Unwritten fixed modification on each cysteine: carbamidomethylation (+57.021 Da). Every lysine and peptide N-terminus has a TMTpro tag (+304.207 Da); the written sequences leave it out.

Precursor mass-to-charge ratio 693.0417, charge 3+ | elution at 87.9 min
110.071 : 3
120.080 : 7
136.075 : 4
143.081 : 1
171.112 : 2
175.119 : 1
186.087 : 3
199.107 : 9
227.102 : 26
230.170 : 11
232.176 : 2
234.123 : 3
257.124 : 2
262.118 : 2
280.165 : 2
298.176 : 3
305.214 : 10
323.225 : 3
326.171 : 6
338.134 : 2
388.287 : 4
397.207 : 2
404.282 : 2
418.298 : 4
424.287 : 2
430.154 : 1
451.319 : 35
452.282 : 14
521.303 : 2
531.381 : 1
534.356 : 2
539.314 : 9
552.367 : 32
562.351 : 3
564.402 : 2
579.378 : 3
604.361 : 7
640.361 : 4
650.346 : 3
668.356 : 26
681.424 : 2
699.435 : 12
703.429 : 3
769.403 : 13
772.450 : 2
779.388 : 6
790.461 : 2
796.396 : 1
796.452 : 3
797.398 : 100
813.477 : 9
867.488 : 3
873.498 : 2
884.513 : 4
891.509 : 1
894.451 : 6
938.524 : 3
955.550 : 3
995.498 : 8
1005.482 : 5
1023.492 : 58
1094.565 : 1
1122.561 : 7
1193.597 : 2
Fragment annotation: 451.319 y1 | 552.367 y2 | 699.435 y3 | 813.477 y4 | 884.513 y5 | 955.550 y6 | 452.282 b1 | 539.314 b2 | 668.356 b3 | 797.398 b4 | 894.451 b5 | 1023.492 b6 | 1122.561 b7 | 1193.597 b8 | 534.356 y2-H2O | 681.424 y3-H2O | 796.452 y4-NH3 | 867.488 y5-NH3 | 938.524 y6-NH3 | 521.303 b2-H2O | 650.346 b3-H2O | 779.388 b4-H2O | 1005.482 b6-H2O | 424.287 a1 | 640.361 a3 | 769.403 a4 | 995.498 a6 | 1094.565 a7 | 143.081 internal AA | 171.112 internal VA | 186.087 internal AN | 199.107 internal EP-CO | 227.102 internal EP | 234.123 internal NF-CO | 257.124 internal AAN | 262.118 internal NF | 326.171 internal PEV | 397.207 internal PEVA | 120.080 immonium F | 305.214 cleaved tag
Best candidate: FSEEPEVAANFTK (prob. 99%)
Modifications: only the fixed ones; Error: +0.4 ppm; Intensity explained: 87%; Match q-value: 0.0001

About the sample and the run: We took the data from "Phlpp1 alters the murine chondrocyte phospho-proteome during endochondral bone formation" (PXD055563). The origin of the sample is Mus musculus. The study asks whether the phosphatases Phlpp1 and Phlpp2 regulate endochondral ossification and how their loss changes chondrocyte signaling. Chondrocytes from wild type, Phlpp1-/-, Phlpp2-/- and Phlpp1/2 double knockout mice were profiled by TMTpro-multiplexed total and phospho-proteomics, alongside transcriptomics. The sample: material: chondrocytes; extract: total protein (unenriched); fraction: 12. The peptides come from proteins digested with trypsin. The mass spectrometer was Orbitrap Fusion Lumos.